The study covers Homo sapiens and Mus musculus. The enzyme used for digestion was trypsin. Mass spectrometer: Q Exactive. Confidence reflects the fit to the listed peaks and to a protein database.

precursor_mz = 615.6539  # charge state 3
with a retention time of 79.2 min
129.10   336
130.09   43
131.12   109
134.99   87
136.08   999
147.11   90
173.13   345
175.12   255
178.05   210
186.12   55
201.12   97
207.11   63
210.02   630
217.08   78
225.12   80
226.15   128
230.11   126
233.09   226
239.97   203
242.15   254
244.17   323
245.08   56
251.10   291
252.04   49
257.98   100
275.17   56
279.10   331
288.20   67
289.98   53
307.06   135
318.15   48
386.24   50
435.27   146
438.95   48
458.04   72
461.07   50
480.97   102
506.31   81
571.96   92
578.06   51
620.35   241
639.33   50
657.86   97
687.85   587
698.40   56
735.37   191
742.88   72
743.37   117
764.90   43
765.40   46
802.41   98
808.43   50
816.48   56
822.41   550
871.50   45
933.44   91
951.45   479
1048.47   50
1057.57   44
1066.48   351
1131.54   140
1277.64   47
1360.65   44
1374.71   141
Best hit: IQTQPGYAN[Deamidated]TLRDAAPK
Probability: 95%
Close rivals: n/a
Chemical formula: C80H129N23O27
Calculated monoisotopic mass: 1843.9428 Da
Mass error: -1.6 ppm
Explained intensity: 34%
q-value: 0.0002
Protein: Solute carrier family 25 member 3 (SLC25A3, Q00325)
Precursor neutral mass: 1843.940 Da
Labelled peaks: 129.10 (y1-H2O), 130.09 (y1-NH3), 136.08 (Imm-Y), 147.11 (y1), 225.12 (b2-NH3), 226.15 (y2-H2O), 242.15 (b2), 244.17 (y2), 318.15 (int(PGY)), 386.24 (y4), 639.33 (y12++), 687.85 (y13++), 742.88 (y14-H2O++), 743.37 (y14-NH3++), 802.41 (y15++), 871.50 (y8), 1057.57 (y10), 1277.64 (y12), 1374.71 (y13)